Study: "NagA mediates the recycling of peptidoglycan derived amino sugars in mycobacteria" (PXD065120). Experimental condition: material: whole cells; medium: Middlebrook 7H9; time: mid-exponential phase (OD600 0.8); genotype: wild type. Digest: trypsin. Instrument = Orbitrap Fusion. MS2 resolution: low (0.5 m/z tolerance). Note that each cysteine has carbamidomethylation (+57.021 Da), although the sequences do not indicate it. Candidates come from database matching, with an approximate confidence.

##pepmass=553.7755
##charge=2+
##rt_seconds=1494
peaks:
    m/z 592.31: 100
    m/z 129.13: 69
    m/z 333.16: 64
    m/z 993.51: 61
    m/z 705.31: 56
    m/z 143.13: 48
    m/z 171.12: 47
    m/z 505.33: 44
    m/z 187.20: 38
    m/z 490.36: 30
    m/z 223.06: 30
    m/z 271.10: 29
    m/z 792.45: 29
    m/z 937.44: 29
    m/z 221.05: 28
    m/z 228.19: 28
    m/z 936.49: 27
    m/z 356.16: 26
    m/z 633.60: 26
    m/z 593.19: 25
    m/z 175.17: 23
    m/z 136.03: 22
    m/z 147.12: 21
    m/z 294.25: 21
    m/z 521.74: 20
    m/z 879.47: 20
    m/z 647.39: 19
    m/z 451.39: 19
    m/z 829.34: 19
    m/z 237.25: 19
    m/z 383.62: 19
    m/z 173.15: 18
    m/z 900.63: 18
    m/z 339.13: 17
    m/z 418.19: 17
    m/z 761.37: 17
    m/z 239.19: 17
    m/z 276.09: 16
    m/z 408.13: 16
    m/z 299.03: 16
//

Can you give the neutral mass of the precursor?
Subtract 1.00728 from the m/z and multiply the result by 2: 1105.536 Da.

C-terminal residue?
Arginine, written R.

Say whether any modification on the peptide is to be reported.
The answer is no.

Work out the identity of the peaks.
592.31 (y6) | 333.16 (y3) | 993.51 (y11) | 705.31 (y7) | 143.13 (a2) | 171.12 (b2) | 505.33 (y5) | 792.45 (y8) | 228.19 (b3) | 936.49 (y10) | 593.19 (y6 iso1) | 175.17 (y1) | 879.47 (y9)

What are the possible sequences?
LGGSSLSGDTGR (secure)

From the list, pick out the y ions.
y1, y3, y5, y6, y7, y8, y9, y10 and y11.